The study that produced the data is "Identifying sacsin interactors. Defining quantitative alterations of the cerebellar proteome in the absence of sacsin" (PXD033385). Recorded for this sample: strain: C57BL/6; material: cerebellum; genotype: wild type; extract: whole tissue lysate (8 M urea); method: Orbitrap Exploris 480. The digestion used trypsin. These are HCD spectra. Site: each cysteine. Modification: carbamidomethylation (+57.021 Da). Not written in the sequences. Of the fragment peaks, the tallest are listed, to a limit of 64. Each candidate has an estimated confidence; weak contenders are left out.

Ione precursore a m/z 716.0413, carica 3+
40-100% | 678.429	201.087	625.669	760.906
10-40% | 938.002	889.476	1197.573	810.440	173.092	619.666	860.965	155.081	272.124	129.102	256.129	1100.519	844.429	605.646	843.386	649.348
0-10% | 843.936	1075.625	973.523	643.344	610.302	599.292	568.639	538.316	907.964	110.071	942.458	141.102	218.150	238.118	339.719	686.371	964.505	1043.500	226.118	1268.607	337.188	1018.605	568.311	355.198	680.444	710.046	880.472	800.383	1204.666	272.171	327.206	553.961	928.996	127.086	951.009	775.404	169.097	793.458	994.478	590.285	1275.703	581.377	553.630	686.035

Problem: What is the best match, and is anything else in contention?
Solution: AEAPGTVSSAAEGPKDPPVLPR, high, 99%

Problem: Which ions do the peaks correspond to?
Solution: [(272.171, "y2"), (581.377, "y5"), (678.429, "y6"), (339.719, "y6^2"), (793.458, "y7"), (1018.605, "y9"), (1075.625, "y10"), (538.316, "y10^2"), (1204.666, "y11"), (1275.703, "y12"), (760.906, "y15^2"), (810.440, "y16^2"), (860.965, "y17^2"), (889.476, "y18^2"), (938.002, "y19^2"), (625.669, "y19^3"), (973.523, "y20^2"), (649.348, "y20^3"), (201.087, "b2"), (272.124, "b3"), (800.383, "b9"), (942.458, "b11"), (880.472, "y18-H2O^2"), (928.996, "y19-H2O^2"), (173.092, "a2"), (710.046, "precursor-H2O^3"), (127.086, "int(PG-CO)"), (141.102, "int(AP-CO)"), (155.081, "int(PG)"), (169.097, "int(AP)"), (226.118, "int(APG)"), (238.118, "int(PGT-H2O)"), (256.129, "int(PGT)"), (355.198, "int(PGTV)")]